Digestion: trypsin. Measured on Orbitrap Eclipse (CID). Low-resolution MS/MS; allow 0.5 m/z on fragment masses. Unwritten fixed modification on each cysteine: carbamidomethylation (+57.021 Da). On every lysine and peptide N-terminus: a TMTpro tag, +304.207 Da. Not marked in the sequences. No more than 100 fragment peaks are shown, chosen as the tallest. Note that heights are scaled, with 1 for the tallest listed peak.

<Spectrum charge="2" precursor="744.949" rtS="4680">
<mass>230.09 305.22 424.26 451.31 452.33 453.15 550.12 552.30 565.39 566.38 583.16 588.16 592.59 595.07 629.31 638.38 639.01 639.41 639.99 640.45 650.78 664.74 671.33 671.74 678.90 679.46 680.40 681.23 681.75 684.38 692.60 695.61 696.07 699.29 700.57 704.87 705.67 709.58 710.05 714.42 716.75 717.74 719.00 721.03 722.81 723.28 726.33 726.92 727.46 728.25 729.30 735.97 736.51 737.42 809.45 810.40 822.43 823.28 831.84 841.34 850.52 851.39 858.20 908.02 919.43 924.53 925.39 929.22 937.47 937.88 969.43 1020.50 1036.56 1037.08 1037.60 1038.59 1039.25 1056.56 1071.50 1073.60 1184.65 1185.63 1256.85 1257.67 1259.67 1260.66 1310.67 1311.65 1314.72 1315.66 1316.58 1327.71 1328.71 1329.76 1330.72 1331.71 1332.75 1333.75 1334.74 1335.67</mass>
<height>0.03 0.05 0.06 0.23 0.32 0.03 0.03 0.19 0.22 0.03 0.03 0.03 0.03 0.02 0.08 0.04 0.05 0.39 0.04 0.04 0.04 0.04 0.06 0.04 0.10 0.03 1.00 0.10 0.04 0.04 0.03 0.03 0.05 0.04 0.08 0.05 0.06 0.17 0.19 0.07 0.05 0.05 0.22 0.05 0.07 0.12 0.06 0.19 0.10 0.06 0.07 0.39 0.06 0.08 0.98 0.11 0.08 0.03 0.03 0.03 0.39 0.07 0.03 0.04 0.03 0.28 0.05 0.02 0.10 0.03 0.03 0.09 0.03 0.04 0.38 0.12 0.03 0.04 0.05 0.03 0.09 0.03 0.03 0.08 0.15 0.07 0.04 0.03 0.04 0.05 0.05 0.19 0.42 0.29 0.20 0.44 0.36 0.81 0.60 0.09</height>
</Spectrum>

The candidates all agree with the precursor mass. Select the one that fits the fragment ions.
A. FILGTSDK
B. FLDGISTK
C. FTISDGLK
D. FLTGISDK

Answer: B
Matched ions (b and y): 9 for A, 12 for B, 7 for C and 9 for D.

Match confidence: confident
Interpreted peaks: a1 424.26; y1 451.31; b1 452.33; b1 isotope 453.15; y2 552.30; b2 565.39; b2 isotope 566.38; y3 639.41; b3 680.40; b3 isotope 681.23; prec-H2O++ 735.97; b4 737.42; y5 809.45; y5 isotope 810.40; b5 850.52; b5 isotope 851.39; b6-H2O 919.43; y6 924.53; y6 isotope 925.39; b6 937.47; b7-H2O or y7-NH3 1020.50; y7 1037.60; b7 1038.59